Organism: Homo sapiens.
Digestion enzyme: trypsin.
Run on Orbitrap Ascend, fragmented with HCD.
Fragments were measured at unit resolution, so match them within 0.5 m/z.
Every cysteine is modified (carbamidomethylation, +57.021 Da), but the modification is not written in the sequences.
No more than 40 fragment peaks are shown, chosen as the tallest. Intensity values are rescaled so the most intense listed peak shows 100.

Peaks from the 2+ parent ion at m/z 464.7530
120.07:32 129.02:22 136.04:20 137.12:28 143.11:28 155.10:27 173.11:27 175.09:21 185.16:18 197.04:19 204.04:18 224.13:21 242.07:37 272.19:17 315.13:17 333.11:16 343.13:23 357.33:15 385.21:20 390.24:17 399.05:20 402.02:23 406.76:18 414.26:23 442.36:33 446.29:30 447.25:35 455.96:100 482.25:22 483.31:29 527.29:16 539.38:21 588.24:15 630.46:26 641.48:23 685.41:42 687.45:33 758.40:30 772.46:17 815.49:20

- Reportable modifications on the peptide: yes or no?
  Yes. To be listed: a heavy SILAC label on K8.

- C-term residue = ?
  K = lysine.

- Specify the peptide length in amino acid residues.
  A total of 8 residues.

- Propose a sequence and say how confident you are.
  QLCLTASK[Label:13C(6)15N(2)]
Confidence: 99%
Alternatives: none close

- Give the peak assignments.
  455.96 -> precursor-H2O^2+ | 242.07 -> y2 or b2 | 687.45 -> y6 | 137.12 -> y1-H2O | 155.10 -> y1 | 414.26 -> y4 | 402.02 -> b3 | 224.13 -> b2-H2O or y2-H2O | 385.21 -> b3-NH3 | 527.29 -> y5

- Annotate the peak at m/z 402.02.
  m/z 402.02 is identified as b3, representing the first 3 residues (QLC), charge 1+.

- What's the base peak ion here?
  m/z 455.96 is assigned as precursor-H2O^2+, that is, the whole peptide after loss of water.

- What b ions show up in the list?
  b3.